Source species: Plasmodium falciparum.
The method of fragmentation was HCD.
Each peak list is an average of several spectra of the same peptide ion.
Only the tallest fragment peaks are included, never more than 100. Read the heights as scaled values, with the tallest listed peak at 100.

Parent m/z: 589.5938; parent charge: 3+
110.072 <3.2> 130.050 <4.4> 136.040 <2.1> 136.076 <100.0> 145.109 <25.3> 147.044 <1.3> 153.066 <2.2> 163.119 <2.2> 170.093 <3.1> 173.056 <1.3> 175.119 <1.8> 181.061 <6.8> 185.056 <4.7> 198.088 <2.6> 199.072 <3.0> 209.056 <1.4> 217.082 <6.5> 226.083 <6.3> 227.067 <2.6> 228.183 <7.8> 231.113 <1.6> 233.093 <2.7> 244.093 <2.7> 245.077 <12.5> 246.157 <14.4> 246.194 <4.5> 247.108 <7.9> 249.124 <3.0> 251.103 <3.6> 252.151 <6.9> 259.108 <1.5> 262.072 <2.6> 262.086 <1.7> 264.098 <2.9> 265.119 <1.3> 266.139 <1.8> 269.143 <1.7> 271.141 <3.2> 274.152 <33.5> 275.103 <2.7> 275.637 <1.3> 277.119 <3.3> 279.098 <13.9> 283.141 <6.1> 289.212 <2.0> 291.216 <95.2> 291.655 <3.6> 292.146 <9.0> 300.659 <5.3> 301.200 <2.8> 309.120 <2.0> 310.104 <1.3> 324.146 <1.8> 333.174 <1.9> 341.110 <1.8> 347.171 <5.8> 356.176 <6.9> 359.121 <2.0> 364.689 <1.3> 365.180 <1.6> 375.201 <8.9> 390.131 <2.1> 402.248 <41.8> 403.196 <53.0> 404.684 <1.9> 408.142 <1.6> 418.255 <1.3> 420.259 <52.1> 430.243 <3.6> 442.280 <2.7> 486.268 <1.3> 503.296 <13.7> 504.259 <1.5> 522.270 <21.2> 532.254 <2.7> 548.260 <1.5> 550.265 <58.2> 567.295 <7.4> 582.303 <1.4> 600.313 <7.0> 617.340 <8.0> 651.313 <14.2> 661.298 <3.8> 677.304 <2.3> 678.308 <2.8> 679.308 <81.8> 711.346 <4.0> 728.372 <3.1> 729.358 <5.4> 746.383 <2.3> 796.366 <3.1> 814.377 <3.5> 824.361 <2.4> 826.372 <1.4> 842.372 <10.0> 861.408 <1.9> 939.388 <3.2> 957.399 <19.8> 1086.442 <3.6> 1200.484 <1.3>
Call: [+144.1021]-EEFEYDENM[+15.9949]EK[+144.1021]
Chance of being right: 0.99
Other possibilities: none in contention
Modifications: an iTRAQ 4-plex tag on the N-terminus, oxidation on M9 and an iTRAQ 4-plex tag on K11; Backbone bonds with an ion: 10 of 10
Interpreted peaks: 136.076 [immonium Y] | 291.216 [y1] | 679.308 [b4] | 550.265 [b3] | 403.196 [b2] | 420.259 [y2] | 402.248 [y2-H2O] | 274.152 [b1] | 145.109 [cleaved tag] | 522.270 [a3] | 957.399 [b6] | 246.157 [a1] | 651.313 [a4] | 279.098 [YD internal] | 503.296 [y3-CH4SO] | 245.077 [DE internal] | 842.372 [b5] | 375.201 [a2] | 617.340 [y4-CH4SO] | 567.295 [y3] | 217.082 [DE-CO internal] | 226.083 [EN-H2O internal] | 661.298 [b4-H2O] | 251.103 [YD-CO internal] | 1086.442 [b7] | 814.377 [a5] | 277.119 [EF internal] | 939.388 [b6-H2O] | 249.124 [EF-CO internal] | 244.093 [EN internal] | 532.254 [b3-H2O] | 227.067 [DE-H2O internal] | 824.361 [b5-H2O] | 746.383 [y5-CH4SO] | 390.131 [EYD-H2O internal] | 359.121 [DEN internal] | 861.408 [y6-CH4SO] | 341.110 [DEN-H2O internal] | 262.086 [NM[+15.9949] internal] | 408.142 [EYD internal] | 259.108 [EF-H2O internal] | 275.637 [y3-NH3^2] | 1200.484 [b8]